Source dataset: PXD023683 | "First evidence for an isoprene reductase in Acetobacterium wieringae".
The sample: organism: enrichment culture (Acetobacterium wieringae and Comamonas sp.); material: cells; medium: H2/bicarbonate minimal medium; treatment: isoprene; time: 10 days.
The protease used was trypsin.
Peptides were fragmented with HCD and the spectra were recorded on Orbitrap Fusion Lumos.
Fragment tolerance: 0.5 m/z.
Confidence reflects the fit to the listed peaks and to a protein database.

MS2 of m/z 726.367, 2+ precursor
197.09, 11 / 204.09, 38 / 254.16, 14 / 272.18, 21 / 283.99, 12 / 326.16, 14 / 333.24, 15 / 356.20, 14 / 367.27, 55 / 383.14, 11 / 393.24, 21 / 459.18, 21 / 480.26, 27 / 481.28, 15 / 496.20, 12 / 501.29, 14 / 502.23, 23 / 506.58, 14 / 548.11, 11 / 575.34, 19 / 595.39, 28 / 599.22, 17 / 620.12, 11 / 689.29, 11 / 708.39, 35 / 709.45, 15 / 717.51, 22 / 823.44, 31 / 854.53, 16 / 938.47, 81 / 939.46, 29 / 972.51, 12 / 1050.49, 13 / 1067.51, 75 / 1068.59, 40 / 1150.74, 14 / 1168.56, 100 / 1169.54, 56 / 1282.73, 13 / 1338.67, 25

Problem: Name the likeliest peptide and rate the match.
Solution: LGLTEDDLDLYGK (confidence 0.99)

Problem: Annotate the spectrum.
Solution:
204.09	y2
480.26	y4
595.39	y5
708.39	y6
823.44	y7
938.47	y8
1067.51	y9
1168.56	y10
1338.67	y12
972.51	b9
1050.49	y9-NH3
496.20	b5-H2O
367.27	y3 or b4-H2O
717.51	precursor-H2O^2
709.45	y6 iso1
939.46	y8 iso1
1068.59	y9 iso1
1169.54	y10 iso1

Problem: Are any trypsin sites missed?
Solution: The peptide contains none.